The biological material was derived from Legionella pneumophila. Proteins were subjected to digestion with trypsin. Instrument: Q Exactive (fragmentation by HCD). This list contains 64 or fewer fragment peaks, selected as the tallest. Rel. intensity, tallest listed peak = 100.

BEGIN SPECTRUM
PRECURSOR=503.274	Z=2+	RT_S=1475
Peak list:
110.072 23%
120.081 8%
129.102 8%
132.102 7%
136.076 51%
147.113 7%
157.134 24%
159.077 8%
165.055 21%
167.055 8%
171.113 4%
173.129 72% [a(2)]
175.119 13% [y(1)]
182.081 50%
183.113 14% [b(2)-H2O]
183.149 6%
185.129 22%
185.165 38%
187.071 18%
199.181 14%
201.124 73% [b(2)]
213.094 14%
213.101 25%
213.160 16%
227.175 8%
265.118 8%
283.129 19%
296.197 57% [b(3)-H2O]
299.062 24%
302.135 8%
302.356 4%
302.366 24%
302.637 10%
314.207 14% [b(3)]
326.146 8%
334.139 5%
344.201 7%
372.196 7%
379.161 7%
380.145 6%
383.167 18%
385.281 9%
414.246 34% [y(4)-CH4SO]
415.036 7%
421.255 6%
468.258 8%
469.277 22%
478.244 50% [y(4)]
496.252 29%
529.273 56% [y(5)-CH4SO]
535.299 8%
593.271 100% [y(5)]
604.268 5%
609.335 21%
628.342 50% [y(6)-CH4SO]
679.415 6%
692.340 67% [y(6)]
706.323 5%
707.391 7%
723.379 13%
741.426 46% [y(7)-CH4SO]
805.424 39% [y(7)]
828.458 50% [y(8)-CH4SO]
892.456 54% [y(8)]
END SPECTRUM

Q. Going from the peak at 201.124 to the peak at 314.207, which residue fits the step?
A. The gap is 113.083, which matches leucine or isoleucine (L/I), residue mass 113.084.

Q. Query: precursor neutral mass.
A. That works out to 1004.533 Da: (m/z − 1.00728) × 2.

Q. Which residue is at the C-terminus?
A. Arginine, written R.

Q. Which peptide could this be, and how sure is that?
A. {"ISLVDGVM(+15.99)R": "almost certain, 99%"}

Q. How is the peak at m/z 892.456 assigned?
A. m/z 892.456 is due to y(8), that is, the last 8 residues (SLVDGVMR), charge 1+.

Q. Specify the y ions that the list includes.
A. y1, y4, y5, y6, y7 and y8.

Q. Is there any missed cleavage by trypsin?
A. None were missed.